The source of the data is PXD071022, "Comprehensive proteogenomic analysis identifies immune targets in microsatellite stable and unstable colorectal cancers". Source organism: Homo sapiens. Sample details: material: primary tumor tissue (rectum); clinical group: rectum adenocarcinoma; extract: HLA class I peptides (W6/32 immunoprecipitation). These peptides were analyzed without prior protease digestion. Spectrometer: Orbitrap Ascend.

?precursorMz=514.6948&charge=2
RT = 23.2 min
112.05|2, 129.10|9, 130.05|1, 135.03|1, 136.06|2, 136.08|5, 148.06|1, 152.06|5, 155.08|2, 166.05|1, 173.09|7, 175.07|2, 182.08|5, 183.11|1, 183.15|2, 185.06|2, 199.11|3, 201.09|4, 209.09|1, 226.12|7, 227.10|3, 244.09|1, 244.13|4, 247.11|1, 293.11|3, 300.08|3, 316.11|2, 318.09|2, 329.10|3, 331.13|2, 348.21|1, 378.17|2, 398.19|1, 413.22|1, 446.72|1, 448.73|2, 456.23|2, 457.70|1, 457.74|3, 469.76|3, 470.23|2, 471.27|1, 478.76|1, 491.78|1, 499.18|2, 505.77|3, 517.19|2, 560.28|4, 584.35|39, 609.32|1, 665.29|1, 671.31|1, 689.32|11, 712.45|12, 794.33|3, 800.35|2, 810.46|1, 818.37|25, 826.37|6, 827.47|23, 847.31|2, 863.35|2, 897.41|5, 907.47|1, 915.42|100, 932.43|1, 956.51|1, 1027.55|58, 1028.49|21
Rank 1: DSDAGASNEY [fairly confident]
Calculated monoisotopic mass: 1027.3730 Da
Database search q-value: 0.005
Protein: ATP-dependent DNA helicase Q1 (RECQL, P46063)
Measured neutral mass: 1027.375 Da
Ion assignments:
| m/z | ion |
|---|---|
| 182.08 | y1 |
| 318.09 | b3 |
| 517.19 | b6 |
| 847.31 | b9 |
| 293.11 | y2-18 |
| 185.06 | b2-18 |
| 300.08 | b3-18 |
| 499.18 | b6-18 |
| 175.07 | a2 |
| 136.08 | immonium Y |
Probable co-eluting peptide: AEDKPRAQL, charge 2, m/z 514.28; its peaks: b2 201.09, b3 316.11, y5 584.35, y6 712.45, y7 827.47, y8 956.51